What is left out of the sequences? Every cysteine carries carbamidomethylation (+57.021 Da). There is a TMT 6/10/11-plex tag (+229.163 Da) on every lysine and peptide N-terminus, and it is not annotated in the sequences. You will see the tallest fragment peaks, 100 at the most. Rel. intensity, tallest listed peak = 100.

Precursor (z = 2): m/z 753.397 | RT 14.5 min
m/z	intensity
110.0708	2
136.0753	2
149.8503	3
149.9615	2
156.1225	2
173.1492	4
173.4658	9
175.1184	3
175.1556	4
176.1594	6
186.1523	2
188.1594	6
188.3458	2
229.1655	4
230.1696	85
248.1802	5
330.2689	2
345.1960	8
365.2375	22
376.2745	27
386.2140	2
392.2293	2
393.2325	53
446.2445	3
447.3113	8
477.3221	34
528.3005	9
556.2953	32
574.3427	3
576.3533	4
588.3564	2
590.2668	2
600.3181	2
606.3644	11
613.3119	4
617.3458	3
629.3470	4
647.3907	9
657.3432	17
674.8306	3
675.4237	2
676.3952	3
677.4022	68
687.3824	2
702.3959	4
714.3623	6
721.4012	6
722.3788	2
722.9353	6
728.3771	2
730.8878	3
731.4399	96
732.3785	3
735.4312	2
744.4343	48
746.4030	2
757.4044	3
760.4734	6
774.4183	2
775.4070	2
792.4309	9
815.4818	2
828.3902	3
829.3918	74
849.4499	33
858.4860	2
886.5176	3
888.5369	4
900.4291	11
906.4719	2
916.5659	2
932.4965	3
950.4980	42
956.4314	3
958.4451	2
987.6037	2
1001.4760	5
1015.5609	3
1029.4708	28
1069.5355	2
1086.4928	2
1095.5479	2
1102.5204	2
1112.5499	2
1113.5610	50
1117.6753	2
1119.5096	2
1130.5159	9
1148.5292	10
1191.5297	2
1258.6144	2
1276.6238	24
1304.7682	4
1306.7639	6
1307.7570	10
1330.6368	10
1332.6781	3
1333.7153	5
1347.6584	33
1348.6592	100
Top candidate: YYTGDAETK (near certain)
Modified residues: only the fixed ones
Matched intensity: 54%
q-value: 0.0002
Protein: sterol 22-desaturase (CTHT_0029760, G0S8G1)
Taxon: Chaetomium thermophilum
Precursor neutral mass: 1504.779 Da
Matched peaks: 136.0753 = imm. Y; 230.1696 = intact tag; 365.2375 = a1; 376.2745 = y1; 393.2325 = b1; 477.3221 = y2; 528.3005 = a2; 556.2953 = b2; 588.3564 = y3-H2O; 606.3644 = y3; 629.3470 = a3; 657.3432 = b3; 677.4022 = y4; 714.3623 = b4; 774.4183 = y5-H2O; 775.4070 = y5-NH3; 792.4309 = y5; 829.3918 = b5; 849.4499 = y6; 900.4291 = b6; 950.4980 = y7; 1001.4760 = a7; 1029.4708 = b7; 1095.5479 = y8-H2O; 1102.5204 = a8; 1113.5610 = y8; 1130.5159 = b8

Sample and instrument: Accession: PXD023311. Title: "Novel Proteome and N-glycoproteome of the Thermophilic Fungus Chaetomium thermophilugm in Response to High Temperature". The sample derives from Thermochaetoides thermophila. Recorded for this sample: strain: CGMCC 3.17990; material: mycelium; medium: CCM medium; time: 3 days growth; temperature: 30, 50 and 55 °C mixed in one TMT set; fraction: 9. The digestion used trypsin. Which instrument and fragmentation? Q Exactive Plus and HCD.